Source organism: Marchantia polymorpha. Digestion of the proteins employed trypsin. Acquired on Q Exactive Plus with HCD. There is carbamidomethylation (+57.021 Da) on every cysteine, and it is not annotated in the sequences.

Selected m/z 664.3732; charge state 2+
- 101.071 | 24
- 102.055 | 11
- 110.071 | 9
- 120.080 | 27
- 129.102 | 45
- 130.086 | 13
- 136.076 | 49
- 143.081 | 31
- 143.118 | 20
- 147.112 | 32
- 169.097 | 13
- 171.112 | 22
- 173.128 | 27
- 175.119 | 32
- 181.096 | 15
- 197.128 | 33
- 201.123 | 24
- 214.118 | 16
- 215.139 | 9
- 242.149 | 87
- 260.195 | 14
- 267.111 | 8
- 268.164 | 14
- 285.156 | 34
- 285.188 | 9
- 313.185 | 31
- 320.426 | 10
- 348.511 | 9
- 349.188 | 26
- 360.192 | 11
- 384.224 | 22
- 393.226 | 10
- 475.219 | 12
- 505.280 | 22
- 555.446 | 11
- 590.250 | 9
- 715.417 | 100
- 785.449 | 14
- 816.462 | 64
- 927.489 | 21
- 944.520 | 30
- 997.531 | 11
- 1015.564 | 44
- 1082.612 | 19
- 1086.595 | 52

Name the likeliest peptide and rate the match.
AAVAAQTPLGVMAK
Chance of being right: 0.99
Lower-ranked matches: none

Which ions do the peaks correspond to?
- 101.071: imm(Q)
- 129.102: y1-H2O
- 130.086: y1-NH3
- 143.081: b2
- 143.118: int(AV-CO)
- 147.112: y1
- 171.112: int(AV)
- 201.123: y2-NH3
- 242.149: b3
- 268.164: int(PLG)
- 313.185: b4
- 349.188: y3
- 384.224: b5
- 505.280: y5
- 715.417: y7
- 816.462: y8
- 927.489: y9-NH3
- 944.520: y9
- 1015.564: y10
- 1086.595: y11

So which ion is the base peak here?
The m/z 715.417 peak is y7, meaning the last 7 residues (PLGVMAK), charge 1+.

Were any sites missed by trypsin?
There are none.